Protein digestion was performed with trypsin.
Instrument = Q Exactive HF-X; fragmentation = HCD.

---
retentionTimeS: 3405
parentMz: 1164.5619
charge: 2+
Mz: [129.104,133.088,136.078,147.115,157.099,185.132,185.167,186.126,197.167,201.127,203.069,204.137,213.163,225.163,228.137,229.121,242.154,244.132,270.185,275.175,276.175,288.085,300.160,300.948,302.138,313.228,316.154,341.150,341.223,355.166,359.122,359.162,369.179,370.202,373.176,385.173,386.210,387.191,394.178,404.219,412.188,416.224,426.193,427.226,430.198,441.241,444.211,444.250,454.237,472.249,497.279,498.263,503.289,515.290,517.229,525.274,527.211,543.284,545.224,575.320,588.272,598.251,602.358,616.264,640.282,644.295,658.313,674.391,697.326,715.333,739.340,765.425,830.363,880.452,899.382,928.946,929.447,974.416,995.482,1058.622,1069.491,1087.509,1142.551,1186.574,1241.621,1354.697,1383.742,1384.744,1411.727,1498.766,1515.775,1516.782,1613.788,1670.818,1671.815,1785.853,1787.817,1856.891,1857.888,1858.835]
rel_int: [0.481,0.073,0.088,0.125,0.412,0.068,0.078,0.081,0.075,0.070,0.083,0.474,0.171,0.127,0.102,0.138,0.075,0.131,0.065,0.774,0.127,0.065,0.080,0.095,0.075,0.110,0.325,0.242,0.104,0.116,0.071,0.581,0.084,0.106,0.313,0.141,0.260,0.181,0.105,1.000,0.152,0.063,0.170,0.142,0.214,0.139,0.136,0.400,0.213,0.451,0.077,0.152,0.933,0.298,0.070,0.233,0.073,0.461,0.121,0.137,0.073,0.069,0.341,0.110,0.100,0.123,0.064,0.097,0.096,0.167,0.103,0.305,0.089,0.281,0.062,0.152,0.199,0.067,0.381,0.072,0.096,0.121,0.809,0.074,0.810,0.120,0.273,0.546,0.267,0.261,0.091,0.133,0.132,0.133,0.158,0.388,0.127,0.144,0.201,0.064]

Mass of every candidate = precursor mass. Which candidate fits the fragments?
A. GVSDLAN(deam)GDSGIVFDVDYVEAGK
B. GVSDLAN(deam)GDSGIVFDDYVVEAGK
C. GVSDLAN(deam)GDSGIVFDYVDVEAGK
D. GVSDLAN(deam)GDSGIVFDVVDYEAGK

B - GVSDLAN(deam)GDSGIVFDDYVVEAGK. Ion matches (b and y): 28 for A, 30 for B, 28 for C and 27 for D.

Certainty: 99%
Peak annotations: y1+ (147.115) | y2+ (204.137) | y3+ (275.175) | y4+ (404.219) | y5+ (503.289) | y6+ (602.358) | y7+ (765.425) | y8+ (880.452) | y9+ (995.482) | y10+ (1142.551) | y11+ (1241.621) | y12+ (1354.697) | y13+ (1411.727) | y14+ (1498.766) | y15+ (1613.788) | y16+ (1670.818) | y17+ (1785.853) | y18+ (1856.891) | y18++ (928.946) | b2+ (157.099) | b3+ (244.132) | b4+ (359.162) | b5+ (472.249) | b6+ (543.284) | b7+ (658.313) | b8+ (715.333) | b9+ (830.363) | b11+ (974.416) | b12+ (1087.509) | b13+ (1186.574) | y2-H2O+ (186.126) | y4-H2O+ (386.210) | y4-NH3+ (387.191) | b4-H2O+ (341.150) | b5-H2O+ (454.237) | b6-H2O+ (525.274) | b8-H2O+ (697.326) | b10-H2O+ (899.382) | b12-H2O+ (1069.491) | a2+ (129.104) | a5+ (444.250) | a6+ (515.290) | LA internal (185.132) | IV-CO internal (185.167) | DL-CO internal (201.127) | SD internal (203.069) | IV internal (213.163) | DL internal (229.121) | GIV internal (270.185) | N(deam)GD internal (288.085) | DLA internal (300.160) | VSD internal (302.138) | SDL internal (316.154) | AN(deam)GD internal (359.122) | DSGI internal (373.176) | Y immonium (136.078) | y18++ M+1 (929.447) | y16+ M+1 (1671.815) | y18+ M+1 (1857.888)